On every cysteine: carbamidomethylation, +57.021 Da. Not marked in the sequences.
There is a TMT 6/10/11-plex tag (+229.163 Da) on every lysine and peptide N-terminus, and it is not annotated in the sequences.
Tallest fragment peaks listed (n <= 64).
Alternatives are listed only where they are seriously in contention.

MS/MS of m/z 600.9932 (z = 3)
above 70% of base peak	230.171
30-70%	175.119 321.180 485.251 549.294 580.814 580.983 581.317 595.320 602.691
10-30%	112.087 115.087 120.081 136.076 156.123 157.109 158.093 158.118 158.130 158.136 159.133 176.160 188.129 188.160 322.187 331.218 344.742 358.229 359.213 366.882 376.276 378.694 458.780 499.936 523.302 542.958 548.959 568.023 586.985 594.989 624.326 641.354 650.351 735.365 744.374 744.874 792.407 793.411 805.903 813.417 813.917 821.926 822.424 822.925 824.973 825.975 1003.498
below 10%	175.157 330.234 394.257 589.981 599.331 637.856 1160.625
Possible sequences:
1. EKAEEDRYFR (confidence 99%)
Formula: C74[13C]8H127N19[15N]2O24
Monoisotopic mass: 1799.9572 Da
Precursor neutral mass: 1799.958 Da
Peak identities: 112.087 is imm R-NH3; 120.081 is imm F; 136.076 is imm Y; 157.109 is y1-H2O; 158.093 is y1-NH3; 175.119 is y1; 230.171 is cleaved tag; 321.180 is y4^2+; 322.187 is y2; 331.218 is a1; 359.213 is b1; 378.694 is y5^2+; 394.257 is b3^2+; 458.780 is b4^2+; 485.251 is y3; 523.302 is b5^2+; 580.814 is b6^2+; 581.317 is b6^2+ isotope; 594.989 is p-H2O^3+; 595.320 is p-NH3^3+; 624.326 is y4-NH3; 641.354 is y4; 650.351 is b7-NH3^2+; 1160.625 is b6

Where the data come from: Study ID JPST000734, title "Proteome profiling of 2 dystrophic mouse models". The biological material was derived from Mus musculus. Conditions of this sample: strain: C57BL/6 background; material: tibialis anterior muscle; health: mixed: healthy and Duchenne muscular dystrophy models; time: 16 weeks of age; multiplexed genotypes: wild type, mdx, mdx52 (3 mice each); fraction: IEF fraction 72. Enzymatic digestion was performed using trypsin. Acquisition details: instrument Q Exactive, fragmentation HCD.